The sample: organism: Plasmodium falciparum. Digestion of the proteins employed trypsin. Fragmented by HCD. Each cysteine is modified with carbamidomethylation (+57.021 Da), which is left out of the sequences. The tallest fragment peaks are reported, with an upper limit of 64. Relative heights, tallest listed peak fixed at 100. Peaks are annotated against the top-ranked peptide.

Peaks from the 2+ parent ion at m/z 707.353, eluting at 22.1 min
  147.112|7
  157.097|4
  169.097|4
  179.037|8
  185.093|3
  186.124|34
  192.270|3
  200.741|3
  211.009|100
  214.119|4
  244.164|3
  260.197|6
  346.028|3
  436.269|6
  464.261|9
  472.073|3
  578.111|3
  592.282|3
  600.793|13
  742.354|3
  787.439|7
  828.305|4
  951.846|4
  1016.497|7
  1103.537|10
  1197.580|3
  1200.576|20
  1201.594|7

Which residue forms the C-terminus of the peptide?
K (lysine).

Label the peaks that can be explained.
y1 +K: 147.112
y2 +L: 260.197
y7: 787.439
y9 +ND: 1016.497
y10 +S: 1103.537
y11 +P: 1200.576
y11++: 600.793
b2 +NV: 214.119
y11-NH3++: 592.282
a2: 186.124

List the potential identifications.
NVPSNDNNGELLK
ID confidence: almost certain, 99%

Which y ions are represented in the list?
y1, y2, y7, y9, y10 and y11.